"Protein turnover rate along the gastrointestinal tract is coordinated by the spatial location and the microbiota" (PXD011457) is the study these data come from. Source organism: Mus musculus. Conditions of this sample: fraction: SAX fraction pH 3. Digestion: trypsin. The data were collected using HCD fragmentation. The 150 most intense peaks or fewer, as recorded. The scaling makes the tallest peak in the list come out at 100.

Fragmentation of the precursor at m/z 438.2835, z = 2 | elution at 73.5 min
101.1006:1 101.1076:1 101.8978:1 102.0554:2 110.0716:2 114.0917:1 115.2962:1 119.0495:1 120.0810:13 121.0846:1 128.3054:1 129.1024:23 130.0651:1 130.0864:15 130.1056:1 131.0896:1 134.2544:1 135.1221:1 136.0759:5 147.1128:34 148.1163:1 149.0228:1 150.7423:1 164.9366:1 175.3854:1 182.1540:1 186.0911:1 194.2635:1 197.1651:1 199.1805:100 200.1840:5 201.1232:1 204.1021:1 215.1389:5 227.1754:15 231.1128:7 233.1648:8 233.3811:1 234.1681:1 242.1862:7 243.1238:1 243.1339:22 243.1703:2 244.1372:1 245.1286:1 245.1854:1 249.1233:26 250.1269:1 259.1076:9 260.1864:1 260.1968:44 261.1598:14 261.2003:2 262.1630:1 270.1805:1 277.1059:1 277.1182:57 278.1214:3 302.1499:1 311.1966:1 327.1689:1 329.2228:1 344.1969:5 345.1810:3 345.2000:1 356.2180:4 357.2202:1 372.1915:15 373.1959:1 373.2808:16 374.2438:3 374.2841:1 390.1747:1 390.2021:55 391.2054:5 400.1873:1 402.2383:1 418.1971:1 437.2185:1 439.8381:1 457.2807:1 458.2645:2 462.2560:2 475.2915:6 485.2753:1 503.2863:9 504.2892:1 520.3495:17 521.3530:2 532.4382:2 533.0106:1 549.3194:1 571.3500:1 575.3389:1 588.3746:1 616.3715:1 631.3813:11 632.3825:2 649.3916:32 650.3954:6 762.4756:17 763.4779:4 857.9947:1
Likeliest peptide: LIEFLLK
Confidence: almost certain, 99%
Mods: none | Monoisotopic mass: 874.5528 Da | Precursor mass error: -0.4 ppm | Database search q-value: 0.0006 | Source protein: Serine/threonine-protein phosphatase 6 regulatory subunit 3 (Ppp6r3, Q922D4) | Location: 44-50
Peak assignments:
K immonium 101.11
E immonium 102.06
F immonium 120.08
F immonium iso1 121.08
y1-H2O 129.10
y1-NH3 130.09
y1-H2O iso1 130.11
y1-NH3 iso1 131.09
y1 147.11
y1 iso1 148.12
a2 199.18
a2 iso1 200.18
IE-CO internal 215.14
b2 227.18
FL-CO internal 233.16
FL-CO internal iso1 234.17
y2-H2O 242.19
IE internal 243.13
y2-NH3 243.17
IE internal iso1 244.14
EF-CO internal 249.12
EF-CO internal iso1 250.13
EF-H2O internal 259.11
y2 260.20
FL internal 261.16
y2 iso1 261.20
FL internal iso1 262.16
EF internal 277.12
EF internal iso1 278.12
b3 356.22
b3 iso1 357.22
IEF-H2O internal 372.19
IEF-H2O internal iso1 373.20
y3 373.28
FLL internal 374.24
y3 iso1 374.28
IEF internal 390.20
IEF internal iso1 391.21
a4 475.29
b4-H2O 485.28
b4 503.29
b4 iso1 504.29
y4 520.35
y4 iso1 521.35
a5 588.37
b5 616.37
y5-H2O 631.38
y5-H2O iso1 632.38
y5 649.39
y5 iso1 650.40
y6 762.48
y6 iso1 763.48